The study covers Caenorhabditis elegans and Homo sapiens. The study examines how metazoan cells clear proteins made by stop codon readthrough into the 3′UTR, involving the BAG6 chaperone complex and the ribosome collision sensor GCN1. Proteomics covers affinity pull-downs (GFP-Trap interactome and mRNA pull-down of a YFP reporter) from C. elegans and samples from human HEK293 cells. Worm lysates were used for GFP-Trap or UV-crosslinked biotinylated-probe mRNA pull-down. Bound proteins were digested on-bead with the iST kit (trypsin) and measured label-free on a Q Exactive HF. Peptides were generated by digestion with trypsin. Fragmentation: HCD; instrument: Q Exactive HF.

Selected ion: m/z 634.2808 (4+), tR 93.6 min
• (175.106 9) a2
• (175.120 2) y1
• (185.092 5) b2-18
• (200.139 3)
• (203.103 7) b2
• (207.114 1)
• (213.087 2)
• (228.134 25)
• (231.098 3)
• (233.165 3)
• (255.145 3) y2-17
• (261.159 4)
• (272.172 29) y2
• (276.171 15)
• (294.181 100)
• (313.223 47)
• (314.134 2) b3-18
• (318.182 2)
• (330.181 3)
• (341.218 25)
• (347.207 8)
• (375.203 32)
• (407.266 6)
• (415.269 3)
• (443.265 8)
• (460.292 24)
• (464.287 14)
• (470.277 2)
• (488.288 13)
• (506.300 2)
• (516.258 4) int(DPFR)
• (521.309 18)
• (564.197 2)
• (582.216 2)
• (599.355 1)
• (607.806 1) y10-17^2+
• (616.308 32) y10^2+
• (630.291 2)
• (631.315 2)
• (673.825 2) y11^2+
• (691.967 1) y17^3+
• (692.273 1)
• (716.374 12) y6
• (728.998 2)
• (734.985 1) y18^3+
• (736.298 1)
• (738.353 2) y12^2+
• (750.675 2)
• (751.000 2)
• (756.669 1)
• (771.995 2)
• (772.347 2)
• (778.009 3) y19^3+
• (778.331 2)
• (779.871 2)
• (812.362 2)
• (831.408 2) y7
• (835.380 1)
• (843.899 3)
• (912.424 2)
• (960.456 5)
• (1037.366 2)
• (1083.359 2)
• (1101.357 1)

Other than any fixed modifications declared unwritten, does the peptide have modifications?
Yes, the peptide is modified: oxidation on M9.

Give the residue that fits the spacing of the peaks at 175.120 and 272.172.
Spacing 97.052 -> proline (P), residue mass 97.053.

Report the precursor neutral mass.
2533.094 Da, i.e. (m/z − 1.00728) × 4.

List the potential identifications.
TTEEADHQM[+15.9949]EDPFRDPFAEPR
Match confidence: near certain

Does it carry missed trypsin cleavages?
Missed after R14; count 1.

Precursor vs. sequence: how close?
Calculated m/z: 634.2777; error: +4.9 ppm.